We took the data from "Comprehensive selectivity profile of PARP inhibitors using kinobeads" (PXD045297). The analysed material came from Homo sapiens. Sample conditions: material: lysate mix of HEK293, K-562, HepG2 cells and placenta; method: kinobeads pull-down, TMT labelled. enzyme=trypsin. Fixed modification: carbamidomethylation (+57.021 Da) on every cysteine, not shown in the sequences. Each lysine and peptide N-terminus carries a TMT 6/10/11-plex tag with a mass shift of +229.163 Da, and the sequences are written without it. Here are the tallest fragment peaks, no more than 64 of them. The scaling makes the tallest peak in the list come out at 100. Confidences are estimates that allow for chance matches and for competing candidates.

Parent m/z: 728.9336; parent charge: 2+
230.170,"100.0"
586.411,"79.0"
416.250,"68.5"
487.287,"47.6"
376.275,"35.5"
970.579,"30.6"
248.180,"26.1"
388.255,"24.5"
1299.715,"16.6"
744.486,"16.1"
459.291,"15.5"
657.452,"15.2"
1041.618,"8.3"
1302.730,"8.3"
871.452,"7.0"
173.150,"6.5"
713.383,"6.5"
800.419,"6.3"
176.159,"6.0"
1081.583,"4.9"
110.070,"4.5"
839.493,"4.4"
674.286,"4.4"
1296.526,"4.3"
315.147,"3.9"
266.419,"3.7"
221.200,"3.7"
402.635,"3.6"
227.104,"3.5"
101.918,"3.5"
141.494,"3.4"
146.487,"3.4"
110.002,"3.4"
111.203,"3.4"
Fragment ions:
227.104	int(PE)
230.170	cleaved tag
376.275	y1
388.255	a1
416.250	b1
459.291	a2
487.287	b2
586.411	y3
657.452	y4
713.383	b4
744.486	y5
800.419	b5
871.452	b6
970.579	y7
1041.618	y8
1081.583	b8
What it could be:
* WAPESAPLK (0.99)
Chemical formula: C63[13C]8H111N13[15N]2O17; Matched intensity: 81%; Bonds covered: 6 of 8; Measured neutral mass: 1455.853 Da